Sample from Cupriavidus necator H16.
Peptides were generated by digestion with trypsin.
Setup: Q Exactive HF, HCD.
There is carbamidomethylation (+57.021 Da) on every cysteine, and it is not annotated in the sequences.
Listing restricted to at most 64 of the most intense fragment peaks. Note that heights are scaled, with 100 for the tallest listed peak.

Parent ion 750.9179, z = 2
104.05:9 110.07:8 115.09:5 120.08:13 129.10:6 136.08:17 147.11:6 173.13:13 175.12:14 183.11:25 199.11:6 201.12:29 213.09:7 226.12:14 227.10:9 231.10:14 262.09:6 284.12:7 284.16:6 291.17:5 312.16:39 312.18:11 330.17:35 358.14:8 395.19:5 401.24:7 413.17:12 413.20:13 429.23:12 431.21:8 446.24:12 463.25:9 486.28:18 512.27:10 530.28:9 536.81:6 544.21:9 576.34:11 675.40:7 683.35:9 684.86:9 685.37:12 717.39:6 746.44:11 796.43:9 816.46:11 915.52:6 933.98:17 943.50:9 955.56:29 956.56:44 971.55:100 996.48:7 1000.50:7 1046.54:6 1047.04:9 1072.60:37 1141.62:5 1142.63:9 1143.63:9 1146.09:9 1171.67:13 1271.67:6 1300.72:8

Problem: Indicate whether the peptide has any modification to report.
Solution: The answer is no.

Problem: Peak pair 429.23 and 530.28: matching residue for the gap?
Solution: The residue matching the gap of 101.05 is threonine (T), residue mass 101.05.

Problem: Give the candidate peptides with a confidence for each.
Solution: VTEVTPQAVLTASGK
Confidence: 0.99

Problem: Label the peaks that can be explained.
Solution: 971.55 -> y10; 312.16 -> b3-H2O; 1072.60 -> y11; 330.17 -> b3; 201.12 -> b2; 183.11 -> b2-H2O; 486.28 -> y10++; 226.12 -> internal PQ; 231.10 -> internal TE; 173.13 -> a2; 1171.67 -> y12; 429.23 -> b4; 746.44 -> y8; 576.34 -> y6; 512.27 -> b5-H2O; 463.25 -> y5; 530.28 -> b5; 431.21 -> internal TEVT; 1300.72 -> y13; 675.40 -> y7; 213.09 -> internal TE-H2O; 401.24 -> a4; 129.10 -> y1-H2O; 199.11 -> internal TP; 536.81 -> y11++; 147.11 -> y1; 291.17 -> y3

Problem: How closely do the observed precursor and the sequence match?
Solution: Error +1.1 ppm vs. calculated m/z 750.9170.

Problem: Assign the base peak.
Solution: The m/z 971.55 peak is y10, meaning the last 10 residues (PQAVLTASGK), charge 1+.